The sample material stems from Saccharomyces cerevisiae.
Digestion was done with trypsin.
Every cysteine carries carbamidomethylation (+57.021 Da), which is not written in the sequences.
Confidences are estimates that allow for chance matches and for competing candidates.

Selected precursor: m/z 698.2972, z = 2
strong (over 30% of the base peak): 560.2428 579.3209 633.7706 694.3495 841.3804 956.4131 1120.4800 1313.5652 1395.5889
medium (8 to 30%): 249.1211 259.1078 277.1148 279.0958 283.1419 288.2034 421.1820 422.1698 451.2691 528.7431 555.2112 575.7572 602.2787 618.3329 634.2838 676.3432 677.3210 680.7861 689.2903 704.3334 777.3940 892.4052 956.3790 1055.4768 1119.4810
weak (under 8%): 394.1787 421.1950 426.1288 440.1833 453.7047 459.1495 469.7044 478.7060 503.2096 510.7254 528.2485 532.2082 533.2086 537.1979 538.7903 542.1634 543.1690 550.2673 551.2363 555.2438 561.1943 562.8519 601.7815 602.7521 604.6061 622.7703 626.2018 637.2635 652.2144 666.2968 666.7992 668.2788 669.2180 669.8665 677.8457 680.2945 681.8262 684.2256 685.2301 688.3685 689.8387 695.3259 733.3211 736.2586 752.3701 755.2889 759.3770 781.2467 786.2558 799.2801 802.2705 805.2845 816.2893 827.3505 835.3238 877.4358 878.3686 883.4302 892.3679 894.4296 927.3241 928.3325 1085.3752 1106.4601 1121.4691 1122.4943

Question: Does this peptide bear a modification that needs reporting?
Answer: Yes. Modification(s): oxidation on M5.

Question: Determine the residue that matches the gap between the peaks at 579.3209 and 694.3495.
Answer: Taking the difference yields 115.0286, in agreement with aspartate (D), residue mass 115.0269.

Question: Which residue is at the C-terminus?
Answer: Arginine, written R.

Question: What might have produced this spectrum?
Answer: EFYDM(+15.99)DQYIR
Posterior probability: 99%

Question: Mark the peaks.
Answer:
249.1211	a2
259.1078	b2-H2O
277.1148	b2
279.0958	YD internal
288.2034	y2
421.1950	y6++
422.1698	b3-H2O
426.1288	YDM(+15.99) internal
440.1833	b3
451.2691	y3
469.7044	y7-H2O++
478.7060	y7++
537.1979	b4-H2O
551.2363	y8-H2O++
555.2112	b4
560.2428	y8++
579.3209	y4
633.7706	y9++
666.2968	prec-CH4SO++
666.7992	prec-CH4SO++ iso1
676.3432	y5-H2O
677.3210	y5-NH3
684.2256	b5-H2O
689.2903	prec-H2O++
694.3495	y5
841.3804	y6
927.3241	b7-H2O
928.3325	b7-H2O iso1
956.4131	y7
1055.4768	y8-CH4SO
1119.4810	y8
1395.5889	prec